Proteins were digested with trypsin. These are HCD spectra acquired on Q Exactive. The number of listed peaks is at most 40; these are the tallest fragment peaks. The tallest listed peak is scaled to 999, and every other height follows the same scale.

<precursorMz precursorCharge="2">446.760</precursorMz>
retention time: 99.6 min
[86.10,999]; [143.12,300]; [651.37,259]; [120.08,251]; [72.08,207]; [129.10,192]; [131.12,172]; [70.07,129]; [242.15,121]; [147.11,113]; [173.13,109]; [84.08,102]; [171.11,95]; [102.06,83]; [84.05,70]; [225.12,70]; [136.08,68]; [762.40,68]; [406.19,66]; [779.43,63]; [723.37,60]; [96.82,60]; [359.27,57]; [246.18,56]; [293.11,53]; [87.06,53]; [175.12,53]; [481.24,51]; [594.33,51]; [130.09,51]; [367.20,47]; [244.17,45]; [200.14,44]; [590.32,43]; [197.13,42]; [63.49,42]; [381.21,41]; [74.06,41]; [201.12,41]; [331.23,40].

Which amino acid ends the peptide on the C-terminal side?
It is lysine (K).

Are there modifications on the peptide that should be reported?
Modifications to report: none.

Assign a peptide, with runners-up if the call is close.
{"LQYELVK": "99%"}

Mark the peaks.
147.11 -> y1, 246.18 -> y2, 359.27 -> y3, 651.37 -> y5, 779.43 -> y6, 242.15 -> b2, 129.10 -> y1-H2O, 130.09 -> y1-NH3, 762.40 -> y6-NH3, 381.21 -> y6-H2O^2+, 225.12 -> b2-NH3, 293.11 -> int(YE), 406.19 -> int(YEL), 72.08 -> imm V, 84.05 -> imm E-H2O, 84.08 -> imm K-NH3, 86.10 -> imm L/I, 102.06 -> imm E, 136.08 -> imm Y

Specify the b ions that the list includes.
b2.

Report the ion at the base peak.
m/z 86.10 is labelled imm L/I, which refers to the immonium ion of leucine or isoleucine.